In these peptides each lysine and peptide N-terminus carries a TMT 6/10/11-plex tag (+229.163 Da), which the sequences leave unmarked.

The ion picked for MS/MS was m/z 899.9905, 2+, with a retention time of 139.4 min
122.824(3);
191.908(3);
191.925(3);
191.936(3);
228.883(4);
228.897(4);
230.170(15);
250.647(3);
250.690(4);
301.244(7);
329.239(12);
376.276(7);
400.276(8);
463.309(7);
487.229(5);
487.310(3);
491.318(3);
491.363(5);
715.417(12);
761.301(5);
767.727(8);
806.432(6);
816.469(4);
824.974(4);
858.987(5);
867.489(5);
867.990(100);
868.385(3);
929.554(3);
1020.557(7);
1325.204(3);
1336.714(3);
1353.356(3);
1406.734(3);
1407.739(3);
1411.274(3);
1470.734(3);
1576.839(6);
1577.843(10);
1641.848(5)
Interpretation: VASLDTIM(+15.99)EMSK (moderate) or VASLDTIMEM(+15.99)SK (very low)
Positional isomers that this scan does not fully resolve.
Protein: Large ribosomal subunit protein uL10 (rplJ, A0A0E3CQD1); Protein positions: 118-129; Organism: Lacticaseibacillus rhamnosus
Peak assignments under the best match: y1 = 376.276, y2 = 463.309, y11 = 1470.734, b1 = 329.239, b2 = 400.276, b3 = 487.310, b5 = 715.417, b6 = 816.469, b7 = 929.554, y5-CH4SO = 806.432, y7-CH4SO = 1020.557, y11-CH4SO = 1406.734, a1 = 301.244, precursor-CH4SO++ = 867.990, cleaved tag = 230.170, y11-CH4SO isotope = 1407.739

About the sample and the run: The sample material stems from Lacticaseibacillus rhamnosus. The sample: strain: BS-Pro-8 (KCTC 15876BP); material: bacterial vesicles (extracellular vesicles and cell-derived vesicles, pooled); method: TMT 6-plex, nano-LC C18, Orbitrap Exploris 480; tmt channels: extracellular vesicles and cell-derived vesicles. Digest: trypsin. The peptide ions were fragmented by HCD.